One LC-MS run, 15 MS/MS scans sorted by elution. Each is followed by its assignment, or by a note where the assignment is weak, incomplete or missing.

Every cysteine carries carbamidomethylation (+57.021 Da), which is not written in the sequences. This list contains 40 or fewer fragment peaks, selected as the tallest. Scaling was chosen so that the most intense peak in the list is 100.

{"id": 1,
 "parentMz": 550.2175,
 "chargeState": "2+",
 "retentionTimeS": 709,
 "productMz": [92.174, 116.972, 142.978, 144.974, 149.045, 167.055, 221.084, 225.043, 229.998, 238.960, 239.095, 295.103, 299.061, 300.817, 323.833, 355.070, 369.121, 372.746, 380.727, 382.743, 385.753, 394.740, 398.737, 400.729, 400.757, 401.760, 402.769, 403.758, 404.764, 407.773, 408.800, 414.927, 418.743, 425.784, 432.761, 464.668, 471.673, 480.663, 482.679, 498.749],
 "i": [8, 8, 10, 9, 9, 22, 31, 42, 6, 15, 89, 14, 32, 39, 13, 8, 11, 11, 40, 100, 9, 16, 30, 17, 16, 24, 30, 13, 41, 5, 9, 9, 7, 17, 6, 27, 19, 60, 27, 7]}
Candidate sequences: none found
Measured neutral mass: 1098.420 Da

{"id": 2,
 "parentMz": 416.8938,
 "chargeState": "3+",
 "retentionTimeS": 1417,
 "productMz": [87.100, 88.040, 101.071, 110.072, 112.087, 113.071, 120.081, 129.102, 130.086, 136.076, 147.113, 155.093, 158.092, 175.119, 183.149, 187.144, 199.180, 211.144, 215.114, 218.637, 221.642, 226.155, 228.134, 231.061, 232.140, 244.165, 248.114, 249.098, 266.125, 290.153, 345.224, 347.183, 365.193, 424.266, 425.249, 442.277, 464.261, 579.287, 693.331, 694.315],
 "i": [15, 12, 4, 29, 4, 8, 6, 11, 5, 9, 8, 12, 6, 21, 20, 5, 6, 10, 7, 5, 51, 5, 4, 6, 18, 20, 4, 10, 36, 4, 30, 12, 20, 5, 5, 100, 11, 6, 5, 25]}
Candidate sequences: not identified
Measured neutral mass: 1247.660 Da

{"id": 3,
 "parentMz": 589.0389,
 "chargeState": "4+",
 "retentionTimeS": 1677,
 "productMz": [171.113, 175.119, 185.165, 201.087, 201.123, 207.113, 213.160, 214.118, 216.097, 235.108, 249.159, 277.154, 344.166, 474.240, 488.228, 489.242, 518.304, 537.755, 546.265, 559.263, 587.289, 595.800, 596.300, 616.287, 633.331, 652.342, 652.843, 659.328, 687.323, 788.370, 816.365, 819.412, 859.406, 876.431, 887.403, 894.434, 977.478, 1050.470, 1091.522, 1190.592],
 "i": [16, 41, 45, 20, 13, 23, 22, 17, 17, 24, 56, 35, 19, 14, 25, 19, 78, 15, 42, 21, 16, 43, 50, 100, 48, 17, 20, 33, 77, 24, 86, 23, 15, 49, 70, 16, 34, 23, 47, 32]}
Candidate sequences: no confident match
Measured neutral mass: 2352.126 Da

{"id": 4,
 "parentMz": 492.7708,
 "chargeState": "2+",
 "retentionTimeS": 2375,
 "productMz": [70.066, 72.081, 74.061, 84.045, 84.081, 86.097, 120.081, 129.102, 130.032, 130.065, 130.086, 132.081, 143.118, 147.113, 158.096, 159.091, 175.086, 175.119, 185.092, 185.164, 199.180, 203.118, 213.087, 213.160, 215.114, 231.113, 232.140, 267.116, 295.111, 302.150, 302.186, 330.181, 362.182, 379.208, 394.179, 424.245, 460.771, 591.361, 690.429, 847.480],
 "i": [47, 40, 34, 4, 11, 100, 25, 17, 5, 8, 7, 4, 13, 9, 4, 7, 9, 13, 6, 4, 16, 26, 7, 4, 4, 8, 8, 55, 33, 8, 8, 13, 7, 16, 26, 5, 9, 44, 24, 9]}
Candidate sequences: unassigned
Measured neutral mass: 983.527 Da

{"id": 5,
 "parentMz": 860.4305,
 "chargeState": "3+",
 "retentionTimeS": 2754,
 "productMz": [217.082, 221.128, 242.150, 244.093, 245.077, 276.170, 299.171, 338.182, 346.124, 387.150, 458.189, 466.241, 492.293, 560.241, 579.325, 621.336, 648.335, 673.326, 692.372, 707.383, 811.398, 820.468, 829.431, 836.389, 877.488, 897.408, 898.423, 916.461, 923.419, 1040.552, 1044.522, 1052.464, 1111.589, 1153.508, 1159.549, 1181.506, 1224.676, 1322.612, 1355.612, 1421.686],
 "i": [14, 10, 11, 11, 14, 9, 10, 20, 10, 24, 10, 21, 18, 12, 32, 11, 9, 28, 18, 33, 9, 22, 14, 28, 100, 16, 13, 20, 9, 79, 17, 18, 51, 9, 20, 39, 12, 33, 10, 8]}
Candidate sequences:
1. FKSNGIYSPSSDALAYGLQLQYR selected as M+1 | 0.90
Modifications: none
Theoretical neutral mass: 2577.2864 Da
Explained intensity: 51%
Measured neutral mass: 2578.270 Da (M+1 peak)
Residues whose order the peaks leave open: F1-K2, S3-A13, Y22-R23
Interpreted peaks:
877.488 y7
1040.552 y8
1111.589 y9
707.383 y5
579.325 y4
387.150 int PSSD
820.468 y6
466.241 y3
338.182 y2
1224.676 y10
242.150 int LQ
299.171 int GLQ
458.189 int PSSDA
276.170 b2
Probably mixed in: RSDNSLYSEEFATFGADEVYDQSHAEGFIR/4 at m/z 860.89, with y4 492.293, b5 560.241, y5 621.336, b6 673.326, y6 692.372, y7 829.431, b7 836.389, y8 916.461, b8 923.419, y9 1044.522, b9 1052.464, y10 1159.549, b10 1181.506, y11 1322.612, y12 1421.686

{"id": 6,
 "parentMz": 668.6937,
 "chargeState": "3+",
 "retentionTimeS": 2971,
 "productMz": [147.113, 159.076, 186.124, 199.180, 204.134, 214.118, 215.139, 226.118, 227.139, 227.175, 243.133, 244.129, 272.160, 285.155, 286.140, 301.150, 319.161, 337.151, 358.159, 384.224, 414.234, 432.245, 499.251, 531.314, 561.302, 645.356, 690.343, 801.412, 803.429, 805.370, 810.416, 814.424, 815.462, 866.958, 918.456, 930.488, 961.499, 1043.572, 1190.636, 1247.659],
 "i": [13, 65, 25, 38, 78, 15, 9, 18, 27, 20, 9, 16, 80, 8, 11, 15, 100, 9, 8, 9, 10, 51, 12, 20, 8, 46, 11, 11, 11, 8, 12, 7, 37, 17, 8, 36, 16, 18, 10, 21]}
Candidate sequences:
1. TGAAMVIAANIEIAM[Oxidation]NAKAK | 0.40
2. SALLEDKGFLDGLNVINGK selected as M+1 | 0.30
Different peptides fit this precursor.
Measured neutral mass: 2003.059 Da
Interpreted peaks, assuming the first:
159.076 b2
645.356 y12++
301.150 b4
147.113 y1

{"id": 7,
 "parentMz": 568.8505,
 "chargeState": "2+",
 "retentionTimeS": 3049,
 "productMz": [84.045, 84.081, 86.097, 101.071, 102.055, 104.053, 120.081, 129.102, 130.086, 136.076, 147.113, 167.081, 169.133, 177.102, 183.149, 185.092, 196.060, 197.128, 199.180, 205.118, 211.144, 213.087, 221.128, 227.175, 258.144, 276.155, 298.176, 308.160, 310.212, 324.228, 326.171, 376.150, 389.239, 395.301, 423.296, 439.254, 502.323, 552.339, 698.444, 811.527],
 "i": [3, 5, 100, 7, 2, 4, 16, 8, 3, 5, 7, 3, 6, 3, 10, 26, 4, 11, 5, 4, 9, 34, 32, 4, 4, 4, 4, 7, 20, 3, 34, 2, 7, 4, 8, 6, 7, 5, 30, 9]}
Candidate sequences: no reliable match
Measured neutral mass: 1135.686 Da

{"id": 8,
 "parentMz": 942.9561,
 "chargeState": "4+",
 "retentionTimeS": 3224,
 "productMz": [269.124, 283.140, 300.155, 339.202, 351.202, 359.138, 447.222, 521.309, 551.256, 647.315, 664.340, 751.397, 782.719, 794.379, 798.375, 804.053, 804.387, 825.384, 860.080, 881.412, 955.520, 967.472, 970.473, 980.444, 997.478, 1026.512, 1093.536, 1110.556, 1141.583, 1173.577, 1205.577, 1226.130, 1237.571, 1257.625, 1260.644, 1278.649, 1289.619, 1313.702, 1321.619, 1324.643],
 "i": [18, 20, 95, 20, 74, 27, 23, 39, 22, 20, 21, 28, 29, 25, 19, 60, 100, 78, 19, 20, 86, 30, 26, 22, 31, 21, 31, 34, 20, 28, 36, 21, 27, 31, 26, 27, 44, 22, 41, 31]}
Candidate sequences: unidentified
Measured neutral mass: 3767.795 Da

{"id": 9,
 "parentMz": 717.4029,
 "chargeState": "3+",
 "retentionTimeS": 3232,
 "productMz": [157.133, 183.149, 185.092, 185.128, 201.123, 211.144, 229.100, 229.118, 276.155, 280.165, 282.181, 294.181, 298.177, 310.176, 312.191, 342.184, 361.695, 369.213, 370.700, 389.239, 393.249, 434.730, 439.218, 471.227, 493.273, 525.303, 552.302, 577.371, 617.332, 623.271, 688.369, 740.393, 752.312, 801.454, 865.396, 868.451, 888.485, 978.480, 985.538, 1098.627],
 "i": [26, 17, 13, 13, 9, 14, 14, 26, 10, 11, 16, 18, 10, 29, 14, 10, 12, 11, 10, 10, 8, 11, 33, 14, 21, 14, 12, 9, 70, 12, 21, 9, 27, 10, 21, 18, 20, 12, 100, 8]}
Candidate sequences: none found
Measured neutral mass: 2149.187 Da

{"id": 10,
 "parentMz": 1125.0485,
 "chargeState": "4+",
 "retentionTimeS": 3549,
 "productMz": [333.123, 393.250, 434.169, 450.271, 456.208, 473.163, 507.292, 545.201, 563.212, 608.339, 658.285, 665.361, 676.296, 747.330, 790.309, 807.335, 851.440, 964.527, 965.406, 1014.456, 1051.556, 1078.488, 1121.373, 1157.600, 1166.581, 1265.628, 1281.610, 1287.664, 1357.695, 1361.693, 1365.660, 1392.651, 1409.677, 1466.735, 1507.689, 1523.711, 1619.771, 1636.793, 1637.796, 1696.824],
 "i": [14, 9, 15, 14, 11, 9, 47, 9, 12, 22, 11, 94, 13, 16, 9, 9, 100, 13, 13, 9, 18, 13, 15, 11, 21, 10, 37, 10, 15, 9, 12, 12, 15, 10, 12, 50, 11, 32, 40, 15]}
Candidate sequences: no confident match
Measured neutral mass: 4496.165 Da

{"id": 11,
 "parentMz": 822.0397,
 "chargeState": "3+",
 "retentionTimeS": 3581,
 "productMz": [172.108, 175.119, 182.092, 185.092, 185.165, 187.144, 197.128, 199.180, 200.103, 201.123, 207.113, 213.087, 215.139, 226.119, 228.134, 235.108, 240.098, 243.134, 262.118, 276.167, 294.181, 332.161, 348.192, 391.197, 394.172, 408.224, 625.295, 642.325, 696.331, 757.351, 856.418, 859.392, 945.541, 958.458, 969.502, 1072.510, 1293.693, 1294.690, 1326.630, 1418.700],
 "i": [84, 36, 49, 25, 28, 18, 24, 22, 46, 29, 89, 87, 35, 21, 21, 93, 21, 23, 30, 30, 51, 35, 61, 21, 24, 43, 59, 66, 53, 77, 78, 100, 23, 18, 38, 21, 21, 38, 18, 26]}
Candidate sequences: not identified
Measured neutral mass: 2463.097 Da

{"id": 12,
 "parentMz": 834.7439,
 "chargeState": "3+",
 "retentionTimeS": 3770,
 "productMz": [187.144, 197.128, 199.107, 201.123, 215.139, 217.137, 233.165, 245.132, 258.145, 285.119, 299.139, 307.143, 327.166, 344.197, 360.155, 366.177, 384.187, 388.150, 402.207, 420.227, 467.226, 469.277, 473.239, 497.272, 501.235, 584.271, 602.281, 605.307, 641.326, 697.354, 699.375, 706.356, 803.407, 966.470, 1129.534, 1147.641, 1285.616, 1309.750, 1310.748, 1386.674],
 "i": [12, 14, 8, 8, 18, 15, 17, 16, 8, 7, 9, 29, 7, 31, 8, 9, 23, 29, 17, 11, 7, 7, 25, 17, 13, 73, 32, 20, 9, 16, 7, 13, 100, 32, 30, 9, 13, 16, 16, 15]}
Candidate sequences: not identified
Measured neutral mass: 2501.210 Da

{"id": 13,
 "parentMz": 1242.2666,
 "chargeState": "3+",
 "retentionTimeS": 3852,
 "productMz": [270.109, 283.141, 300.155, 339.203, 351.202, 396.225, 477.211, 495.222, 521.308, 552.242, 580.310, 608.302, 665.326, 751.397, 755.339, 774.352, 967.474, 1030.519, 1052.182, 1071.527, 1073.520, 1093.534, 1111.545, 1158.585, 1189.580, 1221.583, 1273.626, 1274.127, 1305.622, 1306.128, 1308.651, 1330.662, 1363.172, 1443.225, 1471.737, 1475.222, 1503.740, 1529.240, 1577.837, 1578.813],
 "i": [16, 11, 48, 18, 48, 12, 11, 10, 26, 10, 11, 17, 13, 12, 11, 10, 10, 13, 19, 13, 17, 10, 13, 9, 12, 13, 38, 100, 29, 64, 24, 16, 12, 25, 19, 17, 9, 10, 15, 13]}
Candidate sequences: unknown
Measured neutral mass: 3723.778 Da

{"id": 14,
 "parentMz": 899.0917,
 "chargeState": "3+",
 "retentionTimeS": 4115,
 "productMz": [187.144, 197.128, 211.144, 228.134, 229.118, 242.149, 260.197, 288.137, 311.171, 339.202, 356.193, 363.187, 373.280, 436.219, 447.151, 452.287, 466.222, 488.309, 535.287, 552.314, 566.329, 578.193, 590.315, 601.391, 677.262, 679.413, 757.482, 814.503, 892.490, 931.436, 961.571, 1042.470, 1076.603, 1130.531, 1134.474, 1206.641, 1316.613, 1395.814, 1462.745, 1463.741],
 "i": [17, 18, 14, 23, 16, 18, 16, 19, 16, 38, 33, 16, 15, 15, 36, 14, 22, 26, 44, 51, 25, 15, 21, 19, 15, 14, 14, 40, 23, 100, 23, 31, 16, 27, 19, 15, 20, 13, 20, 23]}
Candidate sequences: no confident match
Measured neutral mass: 2694.253 Da

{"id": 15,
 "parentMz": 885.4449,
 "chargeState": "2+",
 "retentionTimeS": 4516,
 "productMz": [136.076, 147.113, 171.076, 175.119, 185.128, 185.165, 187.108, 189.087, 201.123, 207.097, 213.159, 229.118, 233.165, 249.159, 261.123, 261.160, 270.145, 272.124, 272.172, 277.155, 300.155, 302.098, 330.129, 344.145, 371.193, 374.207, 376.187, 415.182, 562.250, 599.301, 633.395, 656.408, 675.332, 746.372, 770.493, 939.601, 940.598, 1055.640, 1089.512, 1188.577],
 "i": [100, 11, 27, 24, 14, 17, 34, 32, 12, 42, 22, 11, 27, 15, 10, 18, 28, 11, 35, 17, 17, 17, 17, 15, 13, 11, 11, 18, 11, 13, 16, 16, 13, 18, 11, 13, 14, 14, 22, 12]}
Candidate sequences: unassigned
Measured neutral mass: 1768.875 Da

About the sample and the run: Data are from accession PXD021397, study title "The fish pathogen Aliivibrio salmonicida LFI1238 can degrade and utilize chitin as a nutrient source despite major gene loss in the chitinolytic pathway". Source species: Aliivibrio salmonicida LFI1238. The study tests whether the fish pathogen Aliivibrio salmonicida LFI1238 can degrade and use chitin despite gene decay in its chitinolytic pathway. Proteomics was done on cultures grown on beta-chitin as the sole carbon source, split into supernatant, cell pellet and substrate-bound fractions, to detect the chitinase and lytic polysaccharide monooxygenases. Conditions of this sample: strain: LFI1238; medium: minimal medium with 1% beta-chitin as sole carbon source; time: mid-exponential phase. Enzymatic digestion was performed using trypsin. Spectra were acquired by HCD fragmentation; the instrument was Q Exactive.